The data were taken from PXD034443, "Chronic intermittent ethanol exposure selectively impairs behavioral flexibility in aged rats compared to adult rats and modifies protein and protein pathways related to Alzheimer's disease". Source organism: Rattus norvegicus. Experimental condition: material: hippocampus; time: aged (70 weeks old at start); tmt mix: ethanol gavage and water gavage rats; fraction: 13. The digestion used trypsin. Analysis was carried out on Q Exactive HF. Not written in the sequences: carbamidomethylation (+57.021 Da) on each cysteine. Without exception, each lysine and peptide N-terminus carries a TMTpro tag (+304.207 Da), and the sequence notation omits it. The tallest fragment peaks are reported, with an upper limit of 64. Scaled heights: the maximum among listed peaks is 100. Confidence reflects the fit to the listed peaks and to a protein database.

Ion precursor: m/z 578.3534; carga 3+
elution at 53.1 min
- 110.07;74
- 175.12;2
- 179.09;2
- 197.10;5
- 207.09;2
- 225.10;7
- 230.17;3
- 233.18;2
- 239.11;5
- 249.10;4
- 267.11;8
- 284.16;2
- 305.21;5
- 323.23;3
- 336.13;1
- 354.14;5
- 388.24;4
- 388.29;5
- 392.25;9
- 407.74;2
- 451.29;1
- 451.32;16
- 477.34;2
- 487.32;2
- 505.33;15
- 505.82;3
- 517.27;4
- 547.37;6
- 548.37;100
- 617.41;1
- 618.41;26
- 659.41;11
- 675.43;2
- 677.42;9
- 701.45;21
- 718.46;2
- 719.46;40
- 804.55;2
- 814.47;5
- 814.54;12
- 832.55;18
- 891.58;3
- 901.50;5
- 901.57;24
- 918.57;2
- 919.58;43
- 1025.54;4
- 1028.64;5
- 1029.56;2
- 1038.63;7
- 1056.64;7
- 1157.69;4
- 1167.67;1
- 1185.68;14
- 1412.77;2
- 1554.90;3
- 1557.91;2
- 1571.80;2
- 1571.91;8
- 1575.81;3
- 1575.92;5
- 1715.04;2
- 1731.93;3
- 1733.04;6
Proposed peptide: SILTLSHEPK (confidence 99%)
Formula: C66[13C]14H135N15[15N]4O22; Monoisotopic mass: 1732.0380 Da; Mass error: +0.2 ppm; Backbone bonds with an ion: 9 of 9; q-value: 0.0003; Source protein: E3 ubiquitin-protein ligase HUWE1 (Huwe1, P51593); Protein positions: 906-915
Fragment assignments:
y2	548.37
immonium H	110.07
b6	919.58
b4	719.46
b3	618.41
b6-H2O	901.57
b4-H2O	701.45
b5	832.55
y1	451.32
b2	505.33
b8	1185.68
b5-H2O	814.54
y3-H2O	659.41
y3	677.42
b1	392.25
int. HE	267.11
int. SH	225.10
b7-H2O	1038.63
b7	1056.64
p	1733.04
y5	901.50
int. SHE	354.14
a7	1028.64
whole tag	305.21
y4	814.47
int. HE-CO	239.11
int. SH-CO	197.10
a8	1157.69
int. HE-H2O	249.10
a6	891.58
a5	804.55
a2	477.34
int. SH-H2O	207.09
y4++	407.74
b2-H2O	487.32
b8-H2O	1167.67
int. SHE-H2O	336.13